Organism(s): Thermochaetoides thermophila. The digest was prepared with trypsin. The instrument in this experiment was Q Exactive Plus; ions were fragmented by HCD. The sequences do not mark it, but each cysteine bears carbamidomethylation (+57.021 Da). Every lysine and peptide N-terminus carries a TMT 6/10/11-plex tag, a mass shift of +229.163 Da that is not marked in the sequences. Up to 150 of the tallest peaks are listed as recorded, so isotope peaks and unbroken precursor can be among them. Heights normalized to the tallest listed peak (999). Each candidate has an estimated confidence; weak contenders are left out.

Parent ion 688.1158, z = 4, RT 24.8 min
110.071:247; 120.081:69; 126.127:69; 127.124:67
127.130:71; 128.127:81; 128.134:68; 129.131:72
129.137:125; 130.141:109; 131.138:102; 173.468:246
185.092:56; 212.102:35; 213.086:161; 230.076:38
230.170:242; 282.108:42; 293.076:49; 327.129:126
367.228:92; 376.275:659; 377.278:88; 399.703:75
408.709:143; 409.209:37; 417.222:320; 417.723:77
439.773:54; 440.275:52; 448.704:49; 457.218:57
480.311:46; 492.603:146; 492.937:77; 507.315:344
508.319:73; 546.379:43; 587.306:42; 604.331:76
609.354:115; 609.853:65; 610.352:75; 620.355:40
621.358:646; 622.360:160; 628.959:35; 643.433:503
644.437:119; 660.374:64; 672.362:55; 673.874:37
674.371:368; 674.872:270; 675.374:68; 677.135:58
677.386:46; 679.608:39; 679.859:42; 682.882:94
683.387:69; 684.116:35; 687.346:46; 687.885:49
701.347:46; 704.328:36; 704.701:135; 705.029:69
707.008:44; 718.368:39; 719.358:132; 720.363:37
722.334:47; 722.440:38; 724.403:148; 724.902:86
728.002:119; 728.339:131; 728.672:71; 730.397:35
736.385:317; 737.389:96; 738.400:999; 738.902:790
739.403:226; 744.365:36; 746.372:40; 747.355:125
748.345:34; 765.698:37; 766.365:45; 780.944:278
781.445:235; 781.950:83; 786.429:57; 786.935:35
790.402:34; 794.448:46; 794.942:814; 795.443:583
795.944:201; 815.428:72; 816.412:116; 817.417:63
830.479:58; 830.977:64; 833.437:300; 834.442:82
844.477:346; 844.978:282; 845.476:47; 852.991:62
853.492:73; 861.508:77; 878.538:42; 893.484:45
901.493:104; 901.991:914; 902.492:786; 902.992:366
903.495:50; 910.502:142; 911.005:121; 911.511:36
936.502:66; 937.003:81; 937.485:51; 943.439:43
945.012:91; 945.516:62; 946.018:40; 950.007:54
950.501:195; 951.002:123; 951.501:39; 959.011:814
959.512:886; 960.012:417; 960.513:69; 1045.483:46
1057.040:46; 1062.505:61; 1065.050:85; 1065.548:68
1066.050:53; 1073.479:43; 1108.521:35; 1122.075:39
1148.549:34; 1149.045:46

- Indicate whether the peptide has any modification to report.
  None.

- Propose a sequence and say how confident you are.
  HLELRPGWEQLVDNPDNMK (0.99)

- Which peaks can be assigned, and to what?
  b10(2+) 738.400, b13(2+) 901.991, b14(2+) 13C 959.512, b11(2+) 794.942, b14(2+) 959.011, b10(2+) 13C 738.902, b13(2+) 13C 902.492, y1 376.275, y3 621.358, b11(2+) 13C 795.443, b14(2+) 13C2 960.012, b9(2+) 674.371, b13(2+) 13C2 902.992, b12(2+) 844.477, y2 507.315, y5(2+) 417.222, y4 736.385, y5 833.437, b12(2+) 13C 844.978, b9(2+) 13C 674.872, imm. H 110.071, intact tag 230.170, b10(2+) 13C2 739.403, b11(2+) 13C2 795.944, b14-NH3(2+) 950.501, int(PD) 213.086, y3 13C 622.360, b10(3+) 492.603, y5-NH3(2+) 408.709, y4-NH3 719.358, int(DNP) 327.129, tag reporter 129.137, b14-NH3(2+) 13C 951.002, y5-NH3 816.412, b3 609.354, tag reporter 130.141, tag reporter 131.138, y4 13C 737.389, b1 367.228, y1 13C 377.278, b16(2+) 1065.050, y5 13C 834.442, tag reporter 128.127, y5(2+) 13C 417.723, b5-NH3 861.508, b10(3+) 13C 492.937, y3-NH3 604.331, b3 13C 610.352, y2 13C 508.319, y5-H2O 815.428, tag reporter 129.131, tag reporter 127.130, tag reporter 126.127, b14(2+) 13C3 960.513, tag reporter 128.134, b16(2+) 13C 1065.548, b9(2+) 13C2 675.374, tag reporter 127.124, y5-NH3 13C 817.417, y7 1062.505, b11-NH3(2+) 786.429, int(PD-CO) 185.092, b5(2+) 439.773, b14-H2O(2+) 950.007, b16(2+) 13C2 1066.050, b5(2+) 13C 440.275, b13(2+) 13C3 903.495, b12(2+) 13C2 845.476, y7-NH3 1045.483, b2 480.311, b13-NH3(2+) 893.484, b5 878.538, b14-NH3(2+) 13C2 951.501, b17(2+) 1122.075, y4-H2O 718.368, int(DN) 230.076, b4 722.440, y4-NH3 13C 720.363, y5-NH3(2+) 13C 409.209, int(NP) 212.102, b11-NH3(2+) 13C 786.935

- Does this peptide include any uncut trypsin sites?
  None present.

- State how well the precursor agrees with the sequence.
  The computed m/z is 688.1179; the error is therefore -3.0 ppm.

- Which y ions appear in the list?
  y1, y2, y3, y4, y5 and y7.

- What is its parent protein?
  MEMO1 family protein (CTHT_0048080, G0SAX0, Chaetomium thermophilum), residues 227 to 245.